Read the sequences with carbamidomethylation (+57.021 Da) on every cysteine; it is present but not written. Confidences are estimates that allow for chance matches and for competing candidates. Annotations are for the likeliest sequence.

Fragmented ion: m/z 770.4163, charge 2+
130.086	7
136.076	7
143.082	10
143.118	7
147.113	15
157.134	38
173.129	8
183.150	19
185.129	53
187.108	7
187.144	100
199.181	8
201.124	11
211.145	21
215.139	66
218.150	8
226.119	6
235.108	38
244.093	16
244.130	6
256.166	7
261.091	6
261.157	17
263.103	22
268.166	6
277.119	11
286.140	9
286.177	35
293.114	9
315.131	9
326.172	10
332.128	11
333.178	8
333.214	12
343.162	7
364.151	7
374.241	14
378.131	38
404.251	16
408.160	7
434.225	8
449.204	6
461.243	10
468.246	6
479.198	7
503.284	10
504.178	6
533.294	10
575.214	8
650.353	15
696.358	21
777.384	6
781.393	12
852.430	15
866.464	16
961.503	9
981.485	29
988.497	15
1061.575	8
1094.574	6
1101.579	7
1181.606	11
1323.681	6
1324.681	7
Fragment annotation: 130.086 = y1-NH3, 147.113 = y1, 201.124 = a2, 244.130 = y2-H2O, 326.172 = b3, 333.178 = y3, 988.497 = y9, 1101.579 = y10
Best hit: DLPLIGIEEVQADK
Probability: 90%
Molecular formula: C68H114N16O24
Calculated mass: 1538.8192 Da
Explained intensity: 8%
Bonds covered: 5 of 13
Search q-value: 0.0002
Precursor neutral mass: 1538.818 Da
Stretches of unproven order: D1-P3, G6-Q11, A12-D13
Looks chimeric with: IAAGDMEAMFELNK, charge 2, m/z 770.36; its peaks: 185.129 = b2, 256.166 = b3, 261.157 = y2, 374.241 = y3, 503.284 = y4, 650.353 = y5, 781.393 = y6, 852.430 = y7

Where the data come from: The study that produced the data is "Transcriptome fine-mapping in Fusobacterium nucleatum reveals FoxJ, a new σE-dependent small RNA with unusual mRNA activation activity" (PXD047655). Organism: Fusobacterium nucleatum subsp. nucleatum ATCC 23726. Sample details: strain: ATCC 23726; material: cells; genome: NZ_CP028109.1. Digestion protease: trypsin. The measurements used Orbitrap Fusion as the mass spectrometer and HCD for fragmentation.